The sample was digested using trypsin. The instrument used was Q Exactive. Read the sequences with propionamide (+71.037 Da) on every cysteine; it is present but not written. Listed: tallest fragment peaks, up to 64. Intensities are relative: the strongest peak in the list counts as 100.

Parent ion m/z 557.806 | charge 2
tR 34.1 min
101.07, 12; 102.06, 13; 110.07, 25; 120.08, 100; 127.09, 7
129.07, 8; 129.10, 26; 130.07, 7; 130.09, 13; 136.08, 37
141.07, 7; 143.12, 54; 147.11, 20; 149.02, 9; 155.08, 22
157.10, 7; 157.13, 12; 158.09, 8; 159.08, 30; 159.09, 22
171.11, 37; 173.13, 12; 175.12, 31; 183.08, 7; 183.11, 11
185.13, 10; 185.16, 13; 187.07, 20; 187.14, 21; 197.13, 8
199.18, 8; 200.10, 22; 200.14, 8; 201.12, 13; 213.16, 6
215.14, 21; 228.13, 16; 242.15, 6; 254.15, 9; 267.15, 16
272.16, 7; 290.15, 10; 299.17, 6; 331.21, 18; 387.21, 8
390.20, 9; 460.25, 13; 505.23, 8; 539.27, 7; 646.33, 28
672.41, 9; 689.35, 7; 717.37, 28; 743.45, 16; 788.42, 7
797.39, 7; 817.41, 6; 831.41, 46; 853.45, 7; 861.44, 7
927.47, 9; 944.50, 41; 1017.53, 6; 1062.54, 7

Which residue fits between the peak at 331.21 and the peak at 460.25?
The difference is 129.04, which corresponds to glutamate (E), residue mass 129.04.

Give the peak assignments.
175.12: y1 +R, 331.21: y3 +GV, 460.25: y4 +E, 646.33: y5 +W, 717.37: y6 +A, 831.41: y7 +N, 944.50: y8 +L, 171.11: b2 +AV, 158.09: y1-17, 927.47: y8-17, 143.12: a2, 299.17: internal LNA, 102.06: imm E, 159.09: imm W

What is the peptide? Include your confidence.
AVLNAWEGVR
Certainty: 99%

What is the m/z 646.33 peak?
m/z 646.33 is due to y5, that is, the last 5 residues (WEGVR), charge 1+.

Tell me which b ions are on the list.
b2.